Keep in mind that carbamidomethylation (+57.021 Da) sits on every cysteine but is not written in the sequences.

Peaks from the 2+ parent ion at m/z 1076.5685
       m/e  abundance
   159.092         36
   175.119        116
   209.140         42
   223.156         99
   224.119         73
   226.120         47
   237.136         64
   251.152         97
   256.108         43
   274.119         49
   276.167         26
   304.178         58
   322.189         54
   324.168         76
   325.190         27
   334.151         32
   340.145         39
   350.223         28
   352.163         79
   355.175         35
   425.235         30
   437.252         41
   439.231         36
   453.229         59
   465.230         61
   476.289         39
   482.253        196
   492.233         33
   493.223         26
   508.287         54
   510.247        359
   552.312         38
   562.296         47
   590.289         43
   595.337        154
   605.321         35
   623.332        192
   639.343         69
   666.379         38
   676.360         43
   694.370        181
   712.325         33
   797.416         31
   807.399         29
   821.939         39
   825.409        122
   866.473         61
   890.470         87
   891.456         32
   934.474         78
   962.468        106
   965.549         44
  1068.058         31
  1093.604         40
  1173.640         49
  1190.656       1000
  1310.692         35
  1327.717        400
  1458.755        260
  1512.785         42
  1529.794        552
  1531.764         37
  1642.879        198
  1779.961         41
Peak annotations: y1+ 175.119 | y2+ 276.167 | y4+ 476.289 | y5+ 639.343 | y7+ 866.473 | y8+ 965.549 | y9+ 1093.604 | y10+ 1190.656 | y11+ 1327.717 | y12+ 1458.755 | y13+ 1529.794 | y14+ 1642.879 | y14++ 821.939 | y15++ 890.470 | b2+ 274.119 | b4+ 510.247 | b5+ 623.332 | b6+ 694.370 | b7+ 825.409 | b8+ 962.468 | y10-NH3+ 1173.640 | y11-NH3+ 1310.692 | b2-H2O+ 256.108 | b3-H2O+ 355.175 | b4-H2O+ 492.233 | b5-H2O+ 605.321 | b6-H2O+ 676.360 | b7-H2O+ 807.399 | a4+ 482.253 | a5+ 595.337 | a6+ 666.379 | a7+ 797.416 | a8+ 934.474 | precursor-NH3++ 1068.058 | VH-CO internal 209.140 | HI-CO internal 223.156 | PQ internal 226.120 | VH internal 237.136 | HI internal 251.152 | HIA internal 322.189 | SVH internal 324.168 | PQV internal 325.190 | AMH internal 340.145 | SVHI internal 437.252 | PQVN internal 439.231 | HIAM internal 453.229 | PQVNI internal 552.312 | immonium W 159.092
Candidate peptides: {"WSVHIAMHPQVNIYSLTR": "99%"}
Modifications: none
Calculated monoisotopic mass: 2151.1048 Da
Share of listed intensity explained: 89%
Backbone bonds with an ion: 14 of 17

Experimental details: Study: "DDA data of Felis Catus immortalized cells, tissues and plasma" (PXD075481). Sample source (organism): Felis catus. Sample conditions: material: brain tissue; health: healthy. Digested with trypsin. Fragment spectra were generated by HCD and measured on Q Exactive HF.